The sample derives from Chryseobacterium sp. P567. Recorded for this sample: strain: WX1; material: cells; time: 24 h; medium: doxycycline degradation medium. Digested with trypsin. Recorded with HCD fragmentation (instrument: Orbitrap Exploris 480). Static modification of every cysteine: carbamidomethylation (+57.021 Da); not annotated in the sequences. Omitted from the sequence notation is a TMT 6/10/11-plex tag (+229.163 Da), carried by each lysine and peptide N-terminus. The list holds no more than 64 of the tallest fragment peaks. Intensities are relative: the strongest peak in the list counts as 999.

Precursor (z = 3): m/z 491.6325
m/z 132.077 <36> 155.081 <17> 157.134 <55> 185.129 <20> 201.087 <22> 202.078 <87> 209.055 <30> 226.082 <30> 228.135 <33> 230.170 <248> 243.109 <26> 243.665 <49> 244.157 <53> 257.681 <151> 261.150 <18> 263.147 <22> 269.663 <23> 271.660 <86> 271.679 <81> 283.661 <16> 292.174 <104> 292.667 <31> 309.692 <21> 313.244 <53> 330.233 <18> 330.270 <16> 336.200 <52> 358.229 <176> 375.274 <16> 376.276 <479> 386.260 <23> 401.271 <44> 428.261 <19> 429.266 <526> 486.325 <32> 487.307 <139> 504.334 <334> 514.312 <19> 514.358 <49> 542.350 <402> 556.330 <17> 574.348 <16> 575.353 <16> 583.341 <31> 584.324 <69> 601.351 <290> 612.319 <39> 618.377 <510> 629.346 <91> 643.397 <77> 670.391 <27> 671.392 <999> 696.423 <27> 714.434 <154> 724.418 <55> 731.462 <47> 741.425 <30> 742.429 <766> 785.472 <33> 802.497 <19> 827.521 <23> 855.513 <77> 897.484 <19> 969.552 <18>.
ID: QAIEALNQK - firm
Calculated monoisotopic mass: 1471.8764 Da | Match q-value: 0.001
Annotation:
* 376.276 = y1
* 504.334 = y2
* 618.377 = y3
* 309.692 = y3^2
* 731.462 = y4
* 802.497 = y5
* 358.229 = b1
* 429.266 = b2
* 542.350 = b3
* 671.392 = b4
* 742.429 = b5
* 855.513 = b6
* 969.552 = b7
* 486.325 = y2-H2O
* 487.307 = y2-NH3
* 244.157 = y2-NH3^2
* 601.351 = y3-NH3
* 714.434 = y4-NH3
* 785.472 = y5-NH3
* 724.418 = b5-H2O
* 330.233 = a1
* 401.271 = a2
* 514.358 = a3
* 643.397 = a4
* 827.521 = a6
* 157.134 = int AI-CO
* 185.129 = int AI
* 201.087 = int EA
* 228.135 = int LN
* 243.109 = int NQ
* 230.170 = whole tag